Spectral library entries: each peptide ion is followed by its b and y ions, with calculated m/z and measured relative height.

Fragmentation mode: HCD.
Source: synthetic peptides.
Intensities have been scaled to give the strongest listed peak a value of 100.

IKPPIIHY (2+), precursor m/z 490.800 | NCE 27
mz 182.081 intens 3 [y1]
mz 242.186 intens 16 [b2]
mz 319.140 intens 4 [y2]
mz 321.684 intens 1 [y5^2+]
mz 339.239 intens 1 [b3]
mz 370.211 intens 51 [y6^2+]
mz 400.263 intens 1 [b7^2+]
mz 432.224 intens 2 [y3]
mz 434.258 intens 5 [y7^2+]
mz 545.308 intens 1 [y4]
mz 642.361 intens 7 [y5]
mz 662.460 intens 1 [b6]
mz 739.414 intens 100 [y6]
mz 867.509 intens 1 [y7]

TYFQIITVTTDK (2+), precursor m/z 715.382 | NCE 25
mz 147.113 intens 2 [y1]
mz 262.140 intens 3 [y2]
mz 265.118 intens 75 [b2]
mz 363.187 intens 8 [y3]
mz 389.221 intens 11 [y7^2+]
mz 412.187 intens 19 [b3]
mz 445.763 intens 1 [y8^2+]
mz 464.235 intens 22 [y4]
mz 509.793 intens 4 [y9^2+]
mz 540.245 intens 24 [b4]
mz 563.304 intens 12 [y5]
mz 583.327 intens 35 [y10^2+]
mz 653.329 intens 21 [b5]
mz 664.351 intens 45 [y6]
mz 664.858 intens 4 [y11^2+]
mz 766.413 intens 5 [b6]
mz 777.435 intens 100 [y7]
mz 867.461 intens 2 [b7]
mz 890.519 intens 83 [y8]
mz 966.529 intens 1 [b8]
mz 1018.578 intens 56 [y9]
mz 1067.577 intens 1 [b9]
mz 1165.646 intens 91 [y10]
mz 1328.710 intens 2 [y11]

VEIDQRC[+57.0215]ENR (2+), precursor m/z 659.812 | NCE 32
mz 175.119 intens 10 [y1]
mz 229.118 intens 18 [b2]
mz 289.162 intens 22 [y2]
mz 342.202 intens 1 [b3]
mz 367.672 intens 1 [y5^2+]
mz 418.204 intens 2 [y3]
mz 431.701 intens 100 [y6^2+]
mz 457.229 intens 2 [b4]
mz 489.215 intens 3 [y7^2+]
mz 545.757 intens 30 [y8^2+]
mz 578.235 intens 6 [y4]
mz 610.278 intens 2 [y9^2+]
mz 741.389 intens 2 [b6]
mz 862.395 intens 1 [y6]
mz 1030.462 intens 15 [b8]
mz 1144.505 intens 6 [b9]

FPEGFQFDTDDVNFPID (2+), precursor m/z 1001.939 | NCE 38
mz 245.128 intens 24 [b2]
mz 247.129 intens 27 [y2]
mz 344.182 intens 100 [y3]
mz 431.193 intens 17 [b4]
mz 491.250 intens 13 [y4]
mz 578.261 intens 15 [b5]
mz 706.320 intens 32 [b6]
mz 968.415 intens 17 [b8]
mz 1299.516 intens 42 [b11]

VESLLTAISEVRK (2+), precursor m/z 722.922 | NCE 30
mz 147.113 intens 16 [y1]
mz 229.118 intens 31 [b2]
mz 316.150 intens 32 [b3]
mz 402.282 intens 7 [y3]
mz 429.234 intens 14 [b4]
mz 508.809 intens 6 [y9^2+]
mz 542.318 intens 5 [b5]
mz 608.867 intens 20 [y11^2+]
mz 618.357 intens 28 [y5]
mz 673.388 intens 6 [y12^2+]
mz 714.403 intens 94 [b7]
mz 731.441 intens 29 [y6]
mz 802.478 intens 49 [y7]
mz 903.526 intens 100 [y8]
mz 1016.610 intens 40 [y9]
mz 1216.726 intens 21 [y11]

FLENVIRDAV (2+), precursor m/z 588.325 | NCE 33
mz 118.086 intens 3 [y1]
mz 189.123 intens 1 [y2]
mz 261.160 intens 28 [b2]
mz 304.150 intens 1 [y3]
mz 336.706 intens 1 [y6^2+]
mz 390.202 intens 5 [b3]
mz 460.251 intens 18 [y4]
mz 494.267 intens 2 [b8^2+]
mz 504.245 intens 3 [b4]
mz 573.336 intens 41 [y5]
mz 603.314 intens 3 [b5]
mz 672.404 intens 19 [y6]
mz 786.447 intens 52 [y7]
mz 872.499 intens 1 [b7]
mz 915.489 intens 100 [y8]
mz 987.526 intens 3 [b8]
mz 1028.573 intens 13 [y9]
mz 1058.563 intens 3 [b9]

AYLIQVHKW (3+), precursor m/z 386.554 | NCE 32
mz 205.097 intens 45 [y1]
mz 235.108 intens 36 [b2]
mz 333.192 intens 100 [y2]
mz 349.193 intens 10 [y5^2+]
mz 405.735 intens 41 [y6^2+]
mz 462.277 intens 21 [y7^2+]
mz 470.251 intens 83 [y3]
mz 569.319 intens 46 [y4]
mz 697.378 intens 76 [y5]
mz 810.462 intens 61 [y6]

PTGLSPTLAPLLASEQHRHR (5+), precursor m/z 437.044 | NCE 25
mz 175.119 intens 5 [y1]
mz 199.108 intens 2 [b2]
mz 234.643 intens 1 [y3^2+]
mz 256.129 intens 2 [b3]
mz 288.151 intens 1 [y6^3+]
mz 303.173 intens 1 [y4^2+]
mz 312.178 intens 1 [y2]
mz 317.162 intens 3 [y7^3+]
mz 340.841 intens 7 [y8^3+]
mz 367.202 intens 3 [y5^2+]
mz 369.213 intens 4 [b4]
mz 378.536 intens 3 [y9^3+]
mz 416.230 intens 1 [y10^3+]
mz 431.723 intens 5 [y6^2+]
mz 448.581 intens 25 [y11^3+]
mz 456.245 intens 10 [b5]
mz 472.260 intens 3 [y12^3+]
mz 475.239 intens 48 [y7^2+]
mz 510.758 intens 100 [y8^2+]
mz 553.298 intens 1 [b6]
mz 567.300 intens 35 [y9^2+]
mz 575.988 intens 2 [y15^3+]
mz 605.338 intens 1 [y4]
mz 623.842 intens 7 [y10^2+]
mz 654.346 intens 3 [b7]
mz 672.368 intens 11 [y11^2+]
mz 707.887 intens 4 [y12^2+]
mz 764.429 intens 1 [y13^2+]
mz 767.430 intens 1 [b8]
mz 814.953 intens 1 [y14^2+]
mz 838.467 intens 2 [b9]
mz 1048.604 intens 1 [b11]

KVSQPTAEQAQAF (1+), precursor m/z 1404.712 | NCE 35
mz 166.086 intens 3 [y1]
mz 228.171 intens 7 [b2]
mz 315.203 intens 5 [b3]
mz 365.182 intens 8 [y3]
mz 436.219 intens 3 [y4]
mz 443.261 intens 39 [b4]
mz 540.314 intens 11 [b5]
mz 564.278 intens 14 [y5]
mz 641.362 intens 38 [b6]
mz 693.320 intens 4 [y6]
mz 712.399 intens 75 [b7]
mz 764.357 intens 3 [y7]
mz 841.441 intens 99 [b8]
mz 962.458 intens 100 [y9]
mz 969.500 intens 72 [b9]
mz 1040.537 intens 74 [b10]
mz 1090.516 intens 4 [y10]
mz 1168.596 intens 58 [b11]
mz 1239.633 intens 44 [b12]